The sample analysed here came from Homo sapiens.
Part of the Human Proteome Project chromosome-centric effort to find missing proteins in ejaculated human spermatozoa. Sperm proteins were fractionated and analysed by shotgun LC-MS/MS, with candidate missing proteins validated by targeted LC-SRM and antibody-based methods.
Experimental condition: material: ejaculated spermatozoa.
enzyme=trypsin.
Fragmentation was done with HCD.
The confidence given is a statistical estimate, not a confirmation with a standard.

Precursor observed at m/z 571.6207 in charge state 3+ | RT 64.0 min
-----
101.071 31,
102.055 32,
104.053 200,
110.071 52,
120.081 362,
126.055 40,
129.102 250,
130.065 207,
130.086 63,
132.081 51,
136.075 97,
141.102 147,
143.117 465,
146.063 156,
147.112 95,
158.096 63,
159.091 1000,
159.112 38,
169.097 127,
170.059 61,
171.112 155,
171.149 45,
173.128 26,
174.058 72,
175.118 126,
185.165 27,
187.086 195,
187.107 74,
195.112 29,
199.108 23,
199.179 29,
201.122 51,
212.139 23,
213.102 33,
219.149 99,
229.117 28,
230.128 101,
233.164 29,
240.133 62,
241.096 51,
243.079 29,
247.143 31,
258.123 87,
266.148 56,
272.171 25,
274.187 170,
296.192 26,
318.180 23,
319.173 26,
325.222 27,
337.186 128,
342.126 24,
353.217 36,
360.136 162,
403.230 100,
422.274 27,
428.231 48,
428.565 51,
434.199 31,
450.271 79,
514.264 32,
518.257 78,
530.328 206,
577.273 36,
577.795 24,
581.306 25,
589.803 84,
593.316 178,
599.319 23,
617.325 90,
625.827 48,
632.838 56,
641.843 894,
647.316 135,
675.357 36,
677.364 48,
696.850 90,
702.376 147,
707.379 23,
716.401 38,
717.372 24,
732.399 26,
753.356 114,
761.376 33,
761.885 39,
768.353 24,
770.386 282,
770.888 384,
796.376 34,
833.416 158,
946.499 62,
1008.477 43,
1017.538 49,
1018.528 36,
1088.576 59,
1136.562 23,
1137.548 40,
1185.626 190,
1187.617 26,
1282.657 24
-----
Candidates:
#1 (+42.01)-MWAPPAAIMGDGPTKK (99%)
Modifications: acetylation on the N-terminus; Elemental formula: C77H121N19O21S2; Calculated mass: 1711.8426 Da; Precursor error: -1.3 ppm; Intensity explained: 46%; Protein match: Actin-like protein 7A (ACTL7A, Q9Y615); Protein positions: 1-16; Precursor neutral mass: 1711.840 Da
Matched peaks: [(147.112, "y1"), (530.328, "y5"), (702.376, "y7"), (833.416, "y8"), (946.499, "y9"), (1017.538, "y10"), (1088.576, "y11"), (1185.626, "y12"), (593.316, "y12^2"), (641.843, "y13^2"), (428.231, "y13^3"), (677.364, "y14^2"), (174.058, "b1"), (360.136, "b2"), (129.102, "y1-18"), (130.086, "y1-17"), (632.838, "y13-18^2"), (761.885, "y15-17^2"), (342.126, "b2-18"), (146.063, "a1"), (240.133, "internal PAA"), (266.148, "internal APP"), (337.186, "internal APPA"), (353.217, "internal PAAI"), (450.271, "internal PPAAI"), (581.306, "internal PPAAIM"), (104.053, "Imm-M"), (159.091, "Imm-W"), (428.565, "y13^3+i")]